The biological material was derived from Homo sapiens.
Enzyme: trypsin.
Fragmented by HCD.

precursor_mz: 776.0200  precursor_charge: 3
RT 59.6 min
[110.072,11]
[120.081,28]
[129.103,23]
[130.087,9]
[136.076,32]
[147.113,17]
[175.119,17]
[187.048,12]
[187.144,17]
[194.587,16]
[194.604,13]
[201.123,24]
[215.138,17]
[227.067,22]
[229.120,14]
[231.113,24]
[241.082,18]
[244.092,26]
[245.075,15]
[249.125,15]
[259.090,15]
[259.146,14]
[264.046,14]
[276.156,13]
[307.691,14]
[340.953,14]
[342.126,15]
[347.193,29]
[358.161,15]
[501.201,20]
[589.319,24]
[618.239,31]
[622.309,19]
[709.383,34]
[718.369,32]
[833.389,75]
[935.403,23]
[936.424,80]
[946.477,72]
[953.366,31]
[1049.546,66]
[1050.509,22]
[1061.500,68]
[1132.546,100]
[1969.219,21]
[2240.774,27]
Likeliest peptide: EFEETMDALQADIDQ(deam)LEAEK [high]
Modified residues: deamidation on Q15 | Calculated mass: 2325.0206 Da | Precursor mass error: +7.5 ppm | Intensity explained: 49% | Bonds covered: 10 of 19 | Species: Homo sapiens | Observed mass: 2325.038 Da
Interpreted peaks: 120.081 -> immonium F | 129.103 -> y1-H2O | 130.087 -> y1-NH3 | 147.113 -> y1 | 201.123 -> int. DI-CO | 229.120 -> int. DI | 249.125 -> a2 | 276.156 -> y2 | 347.193 -> y3 | 358.161 -> int. IDQ(deam) | 589.319 -> y5 | 618.239 -> b5-H2O | 718.369 -> y6 | 833.389 -> y7 | 946.477 -> y8 | 953.366 -> b8 | 1061.500 -> y9 | 1132.546 -> y10